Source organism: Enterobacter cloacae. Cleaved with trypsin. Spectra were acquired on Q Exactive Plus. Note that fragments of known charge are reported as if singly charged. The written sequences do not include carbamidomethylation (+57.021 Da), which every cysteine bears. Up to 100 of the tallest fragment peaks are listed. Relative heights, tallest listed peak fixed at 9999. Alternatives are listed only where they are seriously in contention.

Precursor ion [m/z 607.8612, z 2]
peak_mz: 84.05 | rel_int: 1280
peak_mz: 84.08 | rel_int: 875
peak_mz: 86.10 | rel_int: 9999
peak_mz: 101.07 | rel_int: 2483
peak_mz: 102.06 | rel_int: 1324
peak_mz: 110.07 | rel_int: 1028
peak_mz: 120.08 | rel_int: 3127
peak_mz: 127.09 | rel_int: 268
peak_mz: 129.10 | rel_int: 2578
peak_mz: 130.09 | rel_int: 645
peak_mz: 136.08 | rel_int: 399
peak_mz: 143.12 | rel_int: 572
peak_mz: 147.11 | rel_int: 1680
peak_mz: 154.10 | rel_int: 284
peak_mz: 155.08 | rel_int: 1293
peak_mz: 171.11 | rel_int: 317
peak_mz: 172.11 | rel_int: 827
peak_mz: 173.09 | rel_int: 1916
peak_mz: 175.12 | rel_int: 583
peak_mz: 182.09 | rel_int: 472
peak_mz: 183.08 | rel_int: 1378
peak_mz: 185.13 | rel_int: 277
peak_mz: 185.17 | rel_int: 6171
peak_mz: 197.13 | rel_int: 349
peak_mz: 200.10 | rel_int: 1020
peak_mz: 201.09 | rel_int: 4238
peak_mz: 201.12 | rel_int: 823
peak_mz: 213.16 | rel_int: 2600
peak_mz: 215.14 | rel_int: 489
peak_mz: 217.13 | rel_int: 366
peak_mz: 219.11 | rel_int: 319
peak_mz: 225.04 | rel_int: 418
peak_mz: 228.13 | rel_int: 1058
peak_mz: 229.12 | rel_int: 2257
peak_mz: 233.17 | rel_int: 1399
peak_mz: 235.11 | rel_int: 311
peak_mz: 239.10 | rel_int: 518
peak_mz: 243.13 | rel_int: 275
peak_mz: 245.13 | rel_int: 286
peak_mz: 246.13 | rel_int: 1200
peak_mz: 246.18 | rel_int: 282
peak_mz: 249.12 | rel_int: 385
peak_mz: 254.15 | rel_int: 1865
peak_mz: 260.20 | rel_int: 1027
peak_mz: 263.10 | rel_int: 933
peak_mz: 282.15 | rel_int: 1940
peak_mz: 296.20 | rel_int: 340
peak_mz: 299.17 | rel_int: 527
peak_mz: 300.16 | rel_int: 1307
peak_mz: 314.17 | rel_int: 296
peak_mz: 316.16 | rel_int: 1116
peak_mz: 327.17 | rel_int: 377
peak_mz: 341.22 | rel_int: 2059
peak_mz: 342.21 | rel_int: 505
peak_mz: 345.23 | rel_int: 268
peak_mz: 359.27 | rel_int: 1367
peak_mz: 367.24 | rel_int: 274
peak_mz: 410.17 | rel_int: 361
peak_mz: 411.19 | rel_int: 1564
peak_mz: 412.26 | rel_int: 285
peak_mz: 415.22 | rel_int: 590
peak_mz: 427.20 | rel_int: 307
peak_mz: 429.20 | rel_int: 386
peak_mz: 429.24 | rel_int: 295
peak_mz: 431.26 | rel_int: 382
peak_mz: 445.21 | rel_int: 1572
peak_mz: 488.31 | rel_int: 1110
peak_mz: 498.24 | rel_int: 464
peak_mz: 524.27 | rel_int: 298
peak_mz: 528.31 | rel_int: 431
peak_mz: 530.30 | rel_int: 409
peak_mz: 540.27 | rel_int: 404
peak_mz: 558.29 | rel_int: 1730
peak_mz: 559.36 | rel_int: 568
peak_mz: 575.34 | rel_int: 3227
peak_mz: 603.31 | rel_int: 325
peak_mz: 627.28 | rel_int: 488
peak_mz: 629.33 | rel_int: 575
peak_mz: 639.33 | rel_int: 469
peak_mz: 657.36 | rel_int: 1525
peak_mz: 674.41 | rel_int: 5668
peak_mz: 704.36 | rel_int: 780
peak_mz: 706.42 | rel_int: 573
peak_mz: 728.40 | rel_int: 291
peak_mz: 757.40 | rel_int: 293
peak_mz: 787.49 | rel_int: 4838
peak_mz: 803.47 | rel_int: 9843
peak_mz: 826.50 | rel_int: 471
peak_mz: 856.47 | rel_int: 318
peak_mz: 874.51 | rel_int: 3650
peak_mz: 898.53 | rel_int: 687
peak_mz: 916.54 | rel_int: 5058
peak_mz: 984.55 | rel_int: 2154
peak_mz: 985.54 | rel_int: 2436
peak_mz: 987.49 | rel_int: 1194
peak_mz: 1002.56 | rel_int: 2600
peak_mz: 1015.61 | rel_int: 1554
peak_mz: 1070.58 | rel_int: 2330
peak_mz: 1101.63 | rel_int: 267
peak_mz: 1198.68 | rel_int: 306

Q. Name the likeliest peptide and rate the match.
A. IVQAPFAELVK
ID confidence: 99%
Also possible: none

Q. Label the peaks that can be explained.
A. [(86.10, "immonium L/I"), (803.47, "y7+"), (185.17, "a2+"), (874.51, "y8+"), (120.08, "immonium F"), (213.16, "b2+"), (1002.56, "y9+"), (129.10, "y1-H2O+"), (101.07, "immonium Q"), (985.54, "y9-NH3+"), (984.55, "y9-H2O+"), (341.22, "b3+"), (558.29, "int PFAEL"), (147.11, "y1+"), (445.21, "int PFAE"), (657.36, "int PFAELV"), (359.27, "y3+"), (102.06, "immonium E"), (84.05, "immonium E-H2O"), (488.31, "y4+"), (84.08, "immonium K-NH3"), (130.09, "y1-NH3+"), (706.42, "y6+"), (299.17, "int VQA"), (314.17, "int AEL"), (429.24, "y8-NH3++"), (412.26, "b4+"), (246.18, "y2+"), (1101.63, "y10+")]

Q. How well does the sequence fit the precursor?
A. Calculated m/z: 607.8608; error: +0.6 ppm.

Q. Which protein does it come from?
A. tRNA (guanine-N(7)-)-methyltransferase (trmB, A0ABD0BYC1), residues 156 to 166.